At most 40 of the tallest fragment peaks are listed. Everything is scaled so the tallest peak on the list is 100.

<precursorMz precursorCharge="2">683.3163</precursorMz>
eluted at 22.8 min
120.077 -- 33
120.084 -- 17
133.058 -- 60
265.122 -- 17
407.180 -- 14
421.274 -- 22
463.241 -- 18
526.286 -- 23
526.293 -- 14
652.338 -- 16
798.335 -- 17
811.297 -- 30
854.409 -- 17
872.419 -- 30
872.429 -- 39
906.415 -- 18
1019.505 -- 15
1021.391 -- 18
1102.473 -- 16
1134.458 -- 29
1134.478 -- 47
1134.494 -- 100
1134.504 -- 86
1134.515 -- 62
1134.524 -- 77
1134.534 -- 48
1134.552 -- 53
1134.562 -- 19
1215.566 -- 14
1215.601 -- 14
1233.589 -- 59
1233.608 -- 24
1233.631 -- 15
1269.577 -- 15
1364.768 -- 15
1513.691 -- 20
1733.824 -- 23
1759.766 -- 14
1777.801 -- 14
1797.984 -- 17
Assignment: IPISDGSSDFDVN (90%)
Mods: none; Elemental formula: C58H88N14O24; Precursor mass error: +6.2 ppm; Share of listed intensity explained: 29%; Bonds covered: 5 of 12; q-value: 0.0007; Organism: Homo sapiens; Order not fixed by the main ion series: I1-D5, G6-D9
Marked peaks:
  133.058 y1
  526.286 b5
  872.419 b9
  1019.505 b10
  1134.494 b11
  1233.589 b12
  652.338 b7-H2O
  854.409 b9-H2O
  1215.566 b12-H2O
  120.084 imm(F)

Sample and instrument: Species: Homo sapiens. These are peptides measured without any protease digest. The mass spectrometer was TripleTOF 5600.